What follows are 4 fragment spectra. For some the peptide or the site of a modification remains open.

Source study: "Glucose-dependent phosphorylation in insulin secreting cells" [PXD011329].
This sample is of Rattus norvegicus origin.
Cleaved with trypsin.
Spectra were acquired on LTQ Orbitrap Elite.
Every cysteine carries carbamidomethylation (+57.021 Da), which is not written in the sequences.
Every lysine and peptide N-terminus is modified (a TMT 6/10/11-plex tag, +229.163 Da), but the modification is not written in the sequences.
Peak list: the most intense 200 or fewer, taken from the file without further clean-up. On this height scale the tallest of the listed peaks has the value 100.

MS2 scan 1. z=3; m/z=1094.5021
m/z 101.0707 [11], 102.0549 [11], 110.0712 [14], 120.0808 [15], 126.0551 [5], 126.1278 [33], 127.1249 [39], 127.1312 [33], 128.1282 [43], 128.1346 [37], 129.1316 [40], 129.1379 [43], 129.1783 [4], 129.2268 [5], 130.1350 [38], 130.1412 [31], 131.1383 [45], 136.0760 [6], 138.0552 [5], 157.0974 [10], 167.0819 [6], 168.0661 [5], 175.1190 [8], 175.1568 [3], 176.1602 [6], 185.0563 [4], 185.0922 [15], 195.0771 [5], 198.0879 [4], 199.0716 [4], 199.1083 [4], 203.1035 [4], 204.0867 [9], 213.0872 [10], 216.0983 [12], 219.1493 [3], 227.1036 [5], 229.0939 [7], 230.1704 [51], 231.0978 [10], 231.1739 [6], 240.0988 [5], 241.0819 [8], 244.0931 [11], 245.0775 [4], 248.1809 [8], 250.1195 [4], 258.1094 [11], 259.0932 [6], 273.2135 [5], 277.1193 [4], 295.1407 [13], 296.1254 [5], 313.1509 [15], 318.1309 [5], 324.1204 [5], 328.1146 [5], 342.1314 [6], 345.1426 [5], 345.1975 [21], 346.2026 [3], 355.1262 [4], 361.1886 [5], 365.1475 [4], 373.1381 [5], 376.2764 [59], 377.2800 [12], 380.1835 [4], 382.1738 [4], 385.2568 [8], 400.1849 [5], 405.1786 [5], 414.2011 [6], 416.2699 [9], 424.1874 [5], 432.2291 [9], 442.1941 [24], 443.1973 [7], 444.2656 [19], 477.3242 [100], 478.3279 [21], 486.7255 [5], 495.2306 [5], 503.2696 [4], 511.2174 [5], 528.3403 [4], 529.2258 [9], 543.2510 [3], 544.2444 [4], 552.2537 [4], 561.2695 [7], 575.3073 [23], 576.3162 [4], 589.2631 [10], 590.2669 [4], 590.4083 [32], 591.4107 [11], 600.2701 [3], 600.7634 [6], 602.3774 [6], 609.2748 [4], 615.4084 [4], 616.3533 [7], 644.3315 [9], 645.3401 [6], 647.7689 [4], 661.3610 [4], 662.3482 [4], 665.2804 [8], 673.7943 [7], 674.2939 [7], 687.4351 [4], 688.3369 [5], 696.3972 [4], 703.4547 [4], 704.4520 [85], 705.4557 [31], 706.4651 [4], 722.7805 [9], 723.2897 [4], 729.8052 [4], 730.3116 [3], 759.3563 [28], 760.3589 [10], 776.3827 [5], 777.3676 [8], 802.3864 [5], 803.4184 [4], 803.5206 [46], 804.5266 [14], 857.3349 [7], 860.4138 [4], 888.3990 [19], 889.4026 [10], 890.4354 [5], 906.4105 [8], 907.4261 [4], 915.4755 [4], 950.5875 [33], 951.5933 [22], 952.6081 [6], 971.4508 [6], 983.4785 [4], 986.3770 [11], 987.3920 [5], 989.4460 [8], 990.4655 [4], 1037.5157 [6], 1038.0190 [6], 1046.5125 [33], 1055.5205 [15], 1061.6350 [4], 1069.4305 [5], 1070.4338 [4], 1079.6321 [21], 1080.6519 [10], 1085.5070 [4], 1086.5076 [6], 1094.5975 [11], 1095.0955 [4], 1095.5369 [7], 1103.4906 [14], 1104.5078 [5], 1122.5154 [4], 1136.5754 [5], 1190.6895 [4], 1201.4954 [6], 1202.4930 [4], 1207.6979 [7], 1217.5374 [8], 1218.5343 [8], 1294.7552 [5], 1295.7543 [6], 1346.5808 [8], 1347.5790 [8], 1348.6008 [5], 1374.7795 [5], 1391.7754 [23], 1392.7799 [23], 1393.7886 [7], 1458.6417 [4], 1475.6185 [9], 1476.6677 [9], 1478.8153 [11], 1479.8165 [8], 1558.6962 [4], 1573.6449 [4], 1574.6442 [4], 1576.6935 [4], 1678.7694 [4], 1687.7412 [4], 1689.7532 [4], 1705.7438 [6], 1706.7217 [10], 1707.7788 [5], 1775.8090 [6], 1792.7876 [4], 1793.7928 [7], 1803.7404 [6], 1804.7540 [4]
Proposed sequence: DVMS(+79.97)DETNNEETESPSQEFVNITK, strong, 95%
Mods: phosphorylation on S4; Calculated monoisotopic mass: 3280.4736 Da; Error: +3.3 ppm; Taxon: Rattus norvegicus
Fragment matches: {"477.3242": "y2", "704.4520": "y4", "376.2764": "y1", "230.1704": "whole tag", "803.5206": "y5", "131.1383": "tag reporter", "129.1379": "tag reporter", "128.1282": "tag reporter", "129.1316": "tag reporter", "127.1249": "tag reporter", "130.1350": "tag reporter", "128.1346": "tag reporter", "950.5875": "y6", "126.1278": "tag reporter", "127.1312": "tag reporter", "590.4083": "y3", "130.1412": "tag reporter", "705.4557": "y4 13C", "759.3563": "b5-H3PO4", "442.1941": "internal-PSQE", "1392.7799": "y10 13C", "1391.7754": "y10", "575.3073": "b3", "951.5933": "y6 13C", "478.3279": "y2 13C", "345.1975": "b1", "1079.6321": "y7", "888.3990": "b6-H3PO4", "444.2656": "b2", "120.0808": "imm. F", "313.1509": "internal-PSQ", "185.0922": "internal-SP", "1103.4906": "b8-H3PO4", "804.5266": "y5 13C", "295.1407": "internal-PSQ-H2O", "377.2800": "y1 13C", "216.0983": "internal-TN", "258.1094": "internal-QE", "591.4107": "y3 13C", "244.0931": "internal-NE", "1478.8153": "y11", "986.3770": "b6", "102.0549": "imm. E", "101.0707": "imm. Q", "589.2631": "internal-PSQEF", "213.0872": "internal-ET-H2O", "231.0978": "internal-ET", "157.0974": "internal-SP-CO", "760.3589": "b5-H3PO4 13C", "889.4026": "b6-H3PO4 13C", "644.3315": "b4-H3PO4", "416.2699": "a2", "1475.6185": "b11-H3PO4", "989.4460": "b7-H3PO4", "1346.5808": "b10-H3PO4", "241.0819": "internal-EE-H2O", "1479.8165": "y11 13C", "1218.5343": "b9-H3PO4 13C", "1217.5374": "b9-H3PO4", "1347.5790": "b10-H3PO4 13C", "1393.7886": "y10 13C2", "857.3349": "b5", "1207.6979": "y8", "229.0939": "internal-NN", "443.1973": "internal-PSQE 13C", "167.0819": "internal-SP-H2O", "645.3401": "b4-H3PO4 13C", "231.1739": "whole tag 13C", "259.0932": "internal-EE", "345.1426": "internal-ETN", "400.1849": "internal-SPSQ", "405.1786": "internal-QEF", "373.1381": "internal-NEE", "318.1309": "internal-TES", "361.1886": "internal-FVN", "240.0988": "internal-QE-H2O", "576.3162": "b3 13C", "245.0775": "internal-DE", "277.1193": "internal-EF", "203.1035": "internal-ET-CO", "198.0879": "internal-TN-H2O", "355.1262": "internal-NEE-H2O", "706.4651": "y4 13C2", "590.2669": "internal-PSQEF 13C", "696.3972": "y10^2+", "346.2026": "b1 13C"}

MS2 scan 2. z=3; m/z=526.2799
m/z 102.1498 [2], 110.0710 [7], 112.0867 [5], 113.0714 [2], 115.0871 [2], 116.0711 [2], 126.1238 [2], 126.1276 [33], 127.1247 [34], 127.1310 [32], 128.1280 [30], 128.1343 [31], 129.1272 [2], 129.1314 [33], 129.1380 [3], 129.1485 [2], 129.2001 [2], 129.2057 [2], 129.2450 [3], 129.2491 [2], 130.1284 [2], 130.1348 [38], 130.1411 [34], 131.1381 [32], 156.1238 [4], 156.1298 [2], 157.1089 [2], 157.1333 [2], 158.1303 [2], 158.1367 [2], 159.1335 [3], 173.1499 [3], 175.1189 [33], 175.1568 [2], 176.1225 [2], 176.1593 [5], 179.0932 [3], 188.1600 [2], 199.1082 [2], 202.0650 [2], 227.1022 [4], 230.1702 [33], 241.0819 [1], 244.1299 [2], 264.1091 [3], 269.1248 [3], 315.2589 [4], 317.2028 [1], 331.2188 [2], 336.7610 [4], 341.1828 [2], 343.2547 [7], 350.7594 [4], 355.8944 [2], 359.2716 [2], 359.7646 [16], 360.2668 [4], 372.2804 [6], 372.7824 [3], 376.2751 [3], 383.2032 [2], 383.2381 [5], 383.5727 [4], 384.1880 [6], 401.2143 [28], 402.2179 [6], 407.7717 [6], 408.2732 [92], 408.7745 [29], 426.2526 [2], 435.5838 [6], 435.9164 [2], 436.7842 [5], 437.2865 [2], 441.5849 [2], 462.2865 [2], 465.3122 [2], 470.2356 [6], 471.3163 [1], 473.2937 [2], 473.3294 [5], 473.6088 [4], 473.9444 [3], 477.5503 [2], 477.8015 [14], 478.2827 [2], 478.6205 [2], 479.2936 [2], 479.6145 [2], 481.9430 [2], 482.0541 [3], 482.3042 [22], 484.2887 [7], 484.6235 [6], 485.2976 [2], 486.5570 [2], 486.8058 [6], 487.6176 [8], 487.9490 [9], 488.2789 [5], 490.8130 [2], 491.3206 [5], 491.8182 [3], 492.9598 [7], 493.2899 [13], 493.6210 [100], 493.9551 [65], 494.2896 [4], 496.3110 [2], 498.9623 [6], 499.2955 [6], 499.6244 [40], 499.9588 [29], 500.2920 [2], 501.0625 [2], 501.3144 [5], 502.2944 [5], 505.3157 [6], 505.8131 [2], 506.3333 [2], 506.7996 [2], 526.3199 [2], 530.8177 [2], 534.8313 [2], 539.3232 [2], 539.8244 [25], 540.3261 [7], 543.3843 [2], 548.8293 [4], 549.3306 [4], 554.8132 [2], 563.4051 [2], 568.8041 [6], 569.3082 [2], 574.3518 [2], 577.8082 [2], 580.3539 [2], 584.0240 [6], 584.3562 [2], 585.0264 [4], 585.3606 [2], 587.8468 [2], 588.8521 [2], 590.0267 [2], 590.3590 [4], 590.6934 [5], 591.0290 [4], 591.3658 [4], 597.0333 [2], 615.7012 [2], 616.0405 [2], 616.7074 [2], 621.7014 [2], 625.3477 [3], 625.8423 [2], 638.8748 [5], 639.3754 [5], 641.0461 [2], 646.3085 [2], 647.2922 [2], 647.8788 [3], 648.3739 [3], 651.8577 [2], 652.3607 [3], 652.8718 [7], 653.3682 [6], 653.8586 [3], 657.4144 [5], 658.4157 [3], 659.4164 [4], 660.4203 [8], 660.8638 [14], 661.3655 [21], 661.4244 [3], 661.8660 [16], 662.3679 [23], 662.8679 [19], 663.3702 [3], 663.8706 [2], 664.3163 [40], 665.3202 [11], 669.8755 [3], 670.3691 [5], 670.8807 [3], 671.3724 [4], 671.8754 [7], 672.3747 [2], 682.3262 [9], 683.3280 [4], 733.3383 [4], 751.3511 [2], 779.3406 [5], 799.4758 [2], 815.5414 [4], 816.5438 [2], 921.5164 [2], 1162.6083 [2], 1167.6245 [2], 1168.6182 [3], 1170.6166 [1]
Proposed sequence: LKDAT(+79.97)YDGR, weak, 50%
Fragment matches: {"493.6210": "prec-H3PO4^3+", "408.2732": "b3^2+", "493.9551": "prec-H3PO4^3+ 13C", "130.1348": "tag reporter", "130.1411": "tag reporter", "127.1247": "tag reporter", "126.1276": "tag reporter", "175.1189": "y1", "230.1702": "whole tag", "129.1314": "tag reporter", "127.1310": "tag reporter", "131.1381": "tag reporter", "128.1343": "tag reporter", "128.1280": "tag reporter", "408.7745": "b3^2+ 13C", "343.2547": "b1", "652.8718": "b8-H3PO4^2+", "568.8041": "y8-H3PO4^2+", "653.3682": "b8-H3PO4^2+ 13C", "112.0867": "imm. R-NH3", "315.2589": "a1", "350.7594": "b2^2+", "494.2896": "prec-H3PO4^3+ 13C2", "815.5414": "b3", "129.1380": "tag reporter", "569.3082": "y8-H3PO4^2+ 13C", "176.1225": "y1 13C", "130.1284": "tag reporter", "129.1272": "tag reporter", "157.1089": "y1-H2O", "126.1238": "tag reporter", "816.5438": "b3 13C"}

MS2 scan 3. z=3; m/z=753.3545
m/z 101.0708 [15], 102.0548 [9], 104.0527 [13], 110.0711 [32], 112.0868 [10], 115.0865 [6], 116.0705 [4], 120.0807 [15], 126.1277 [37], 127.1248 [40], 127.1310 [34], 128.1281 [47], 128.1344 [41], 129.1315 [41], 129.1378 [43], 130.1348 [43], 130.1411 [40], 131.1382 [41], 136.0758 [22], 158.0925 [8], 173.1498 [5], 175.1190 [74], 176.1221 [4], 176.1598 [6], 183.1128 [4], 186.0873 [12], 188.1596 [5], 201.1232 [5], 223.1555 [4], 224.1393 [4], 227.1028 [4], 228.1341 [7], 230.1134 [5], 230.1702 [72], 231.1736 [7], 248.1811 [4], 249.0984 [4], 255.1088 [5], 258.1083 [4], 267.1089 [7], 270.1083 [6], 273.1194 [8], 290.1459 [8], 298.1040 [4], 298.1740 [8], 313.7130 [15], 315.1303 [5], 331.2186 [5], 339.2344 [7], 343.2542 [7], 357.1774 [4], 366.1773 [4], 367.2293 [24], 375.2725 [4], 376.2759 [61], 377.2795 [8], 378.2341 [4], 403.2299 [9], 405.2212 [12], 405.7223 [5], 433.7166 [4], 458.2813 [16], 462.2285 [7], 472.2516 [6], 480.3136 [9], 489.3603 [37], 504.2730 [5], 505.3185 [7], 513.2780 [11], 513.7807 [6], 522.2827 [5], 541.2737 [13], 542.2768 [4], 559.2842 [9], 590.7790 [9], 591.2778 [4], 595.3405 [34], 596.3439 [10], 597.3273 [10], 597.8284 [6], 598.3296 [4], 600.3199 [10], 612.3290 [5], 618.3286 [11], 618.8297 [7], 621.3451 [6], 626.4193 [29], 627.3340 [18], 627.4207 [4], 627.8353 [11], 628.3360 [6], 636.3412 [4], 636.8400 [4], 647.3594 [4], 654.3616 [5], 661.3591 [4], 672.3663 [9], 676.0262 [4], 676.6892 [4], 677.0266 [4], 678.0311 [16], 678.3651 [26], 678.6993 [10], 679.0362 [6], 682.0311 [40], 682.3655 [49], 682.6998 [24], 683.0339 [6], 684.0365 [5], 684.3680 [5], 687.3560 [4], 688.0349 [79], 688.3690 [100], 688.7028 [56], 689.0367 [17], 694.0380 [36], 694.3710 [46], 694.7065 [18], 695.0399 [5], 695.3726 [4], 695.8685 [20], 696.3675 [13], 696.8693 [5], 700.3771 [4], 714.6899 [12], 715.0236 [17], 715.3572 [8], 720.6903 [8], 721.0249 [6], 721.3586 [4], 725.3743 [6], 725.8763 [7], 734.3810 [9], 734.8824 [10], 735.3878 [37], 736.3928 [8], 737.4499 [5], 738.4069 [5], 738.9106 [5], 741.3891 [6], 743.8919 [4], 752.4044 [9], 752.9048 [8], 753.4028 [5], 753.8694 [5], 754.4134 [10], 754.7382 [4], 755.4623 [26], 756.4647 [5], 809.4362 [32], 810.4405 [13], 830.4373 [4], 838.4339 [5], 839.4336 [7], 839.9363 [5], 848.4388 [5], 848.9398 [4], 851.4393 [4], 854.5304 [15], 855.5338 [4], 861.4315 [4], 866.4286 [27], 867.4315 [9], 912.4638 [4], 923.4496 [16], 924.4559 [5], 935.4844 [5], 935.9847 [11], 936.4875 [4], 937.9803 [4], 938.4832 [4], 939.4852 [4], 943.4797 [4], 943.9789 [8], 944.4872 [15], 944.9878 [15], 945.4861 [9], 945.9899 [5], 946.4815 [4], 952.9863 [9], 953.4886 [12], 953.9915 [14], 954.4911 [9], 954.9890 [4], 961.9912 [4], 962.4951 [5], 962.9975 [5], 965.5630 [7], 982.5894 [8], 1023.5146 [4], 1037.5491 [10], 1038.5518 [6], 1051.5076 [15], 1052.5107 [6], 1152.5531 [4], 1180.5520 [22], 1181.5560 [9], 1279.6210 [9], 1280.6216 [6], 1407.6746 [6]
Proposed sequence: HLDVDLDRQS(+79.97)LSS(+79.97)IDR, strong, 85% or HLDVDLDRQS(+79.97)LS(+79.97)SIDR, very weak, 15%
Same sequence; the site is what is uncertain.
Mods: phosphorylation on S10 and phosphorylation on S13; Calculated monoisotopic mass: 2257.0344 Da; Error: +3.2 ppm; Taxon: Rattus norvegicus
Fragment matches for the leading candidate: {"175.1190": "y1", "230.1702": "whole tag", "128.1281": "tag reporter", "130.1348": "tag reporter", "129.1378": "tag reporter", "131.1382": "tag reporter", "129.1315": "tag reporter", "128.1344": "tag reporter", "127.1248": "tag reporter", "130.1411": "tag reporter", "126.1277": "tag reporter", "127.1310": "tag reporter", "595.3405": "b3", "809.4362": "b5", "110.0711": "imm. H", "367.2293": "b1", "695.8685": "b10-H3PO4^2+", "101.0708": "imm. Q", "810.4405": "b5 13C", "696.3675": "b10-H3PO4^2+ 13C", "405.2212": "b5^2+", "513.2780": "internal-LDRQ", "1037.5491": "b7", "597.3273": "b8^2+", "596.3439": "b3 13C", "112.0868": "imm. R-NH3", "480.3136": "b2", "403.2299": "y3", "559.2842": "y5-H3PO4", "672.3663": "y6-H3PO4", "290.1459": "y2", "298.1740": "b3^2+", "158.0925": "y1-NH3", "720.6903": "prec-H3PO4^3+", "273.1194": "y2-NH3", "339.2344": "a1", "231.1736": "whole tag 13C", "597.8284": "b8^2+ 13C", "1038.5518": "b7 13C", "472.2516": "y4-H3PO4", "721.0249": "prec-H3PO4^3+ 13C", "696.8693": "b10-H3PO4^2+ 13C2", "405.7223": "b5^2+ 13C", "176.1221": "y1 13C", "721.3586": "prec-H3PO4^3+ 13C2", "661.3591": "b9^2+", "598.3296": "b8^2+ 13C2"}

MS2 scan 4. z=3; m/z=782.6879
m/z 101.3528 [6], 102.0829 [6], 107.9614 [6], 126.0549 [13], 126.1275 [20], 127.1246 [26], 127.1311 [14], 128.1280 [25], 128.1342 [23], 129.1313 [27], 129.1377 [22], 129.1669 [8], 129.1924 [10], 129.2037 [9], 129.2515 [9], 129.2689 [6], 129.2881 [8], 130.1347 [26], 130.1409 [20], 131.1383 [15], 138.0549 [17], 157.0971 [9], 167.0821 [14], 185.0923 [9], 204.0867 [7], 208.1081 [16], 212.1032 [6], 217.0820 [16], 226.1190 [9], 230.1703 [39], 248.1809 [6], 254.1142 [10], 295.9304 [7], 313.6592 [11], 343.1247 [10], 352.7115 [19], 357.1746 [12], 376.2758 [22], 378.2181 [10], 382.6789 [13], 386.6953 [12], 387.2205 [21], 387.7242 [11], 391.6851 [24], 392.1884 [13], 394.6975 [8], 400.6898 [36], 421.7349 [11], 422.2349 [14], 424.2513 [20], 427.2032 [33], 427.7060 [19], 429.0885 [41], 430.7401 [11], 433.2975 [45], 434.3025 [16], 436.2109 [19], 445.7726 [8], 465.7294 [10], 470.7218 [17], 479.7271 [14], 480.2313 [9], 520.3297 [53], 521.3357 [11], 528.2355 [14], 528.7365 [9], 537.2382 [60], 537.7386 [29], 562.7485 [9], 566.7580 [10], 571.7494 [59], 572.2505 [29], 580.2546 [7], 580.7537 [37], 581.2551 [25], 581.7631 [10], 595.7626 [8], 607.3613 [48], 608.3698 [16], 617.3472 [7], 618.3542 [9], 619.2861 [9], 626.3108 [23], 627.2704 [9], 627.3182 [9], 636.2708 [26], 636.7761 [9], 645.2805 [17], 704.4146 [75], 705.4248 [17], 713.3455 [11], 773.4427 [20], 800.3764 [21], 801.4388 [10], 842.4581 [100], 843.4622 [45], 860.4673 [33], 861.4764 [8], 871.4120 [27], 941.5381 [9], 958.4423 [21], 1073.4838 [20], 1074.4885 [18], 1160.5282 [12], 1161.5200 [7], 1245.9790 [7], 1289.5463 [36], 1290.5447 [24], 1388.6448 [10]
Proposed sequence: GHSDSSASDSEVSS(+79.97)PSSGK, weak, 55% or GHSDSSASDSEVS(+79.97)SPSSGK, very weak, 35%
Same sequence; the site is what is uncertain.
Taxon: Rattus norvegicus
Fragment matches for the leading candidate: {"704.4146": "y5", "537.2382": "b9^2+", "571.7494": "b10-H2O^2+", "520.3297": "y3", "607.3613": "y4", "433.2975": "y2", "230.1703": "whole tag", "580.7537": "b10^2+", "1289.5463": "b11", "400.6898": "b6^2+", "427.2032": "b7-H2O^2+", "860.4673": "y7-H3PO4", "537.7386": "b9^2+ 13C", "572.2505": "b10-H2O^2+ 13C", "129.1313": "tag reporter", "871.4120": "b7", "130.1347": "tag reporter", "636.2708": "b11-H2O^2+", "127.1246": "tag reporter", "128.1280": "tag reporter", "581.2551": "b10^2+ 13C", "391.6851": "b6-H2O^2+", "1290.5447": "b11 13C", "626.3108": "b4", "128.1342": "tag reporter", "376.2758": "y1", "129.1377": "tag reporter", "800.3764": "b6", "387.2205": "y6-H3PO4^2+", "958.4423": "b8", "126.1275": "tag reporter", "424.2513": "b2", "130.1409": "tag reporter", "773.4427": "y6-H3PO4", "352.7115": "y5^2+", "436.2109": "b7^2+", "427.7060": "b7-H2O^2+ 13C", "470.7218": "b8-H2O^2+", "645.2805": "b11^2+", "434.3025": "y2 13C", "217.0820": "internal-SE", "608.3698": "y4 13C", "131.1383": "tag reporter", "479.7271": "b8^2+", "528.2355": "b9-H2O^2+", "127.1311": "tag reporter", "167.0821": "internal-PS-H2O", "392.1884": "b6-H2O^2+ 13C", "357.1746": "b5^2+", "313.6592": "b4^2+", "713.3455": "b5", "521.3357": "y3 13C", "387.7242": "y6-H3PO4^2+ 13C", "430.7401": "y7-H3PO4^2+", "157.0971": "internal-PS-CO", "528.7365": "b9-H2O^2+ 13C", "627.3182": "b4 13C", "480.2313": "b8^2+ 13C", "185.0923": "internal-PS", "636.7761": "b11-H2O^2+ 13C", "861.4764": "y7-H3PO4 13C"}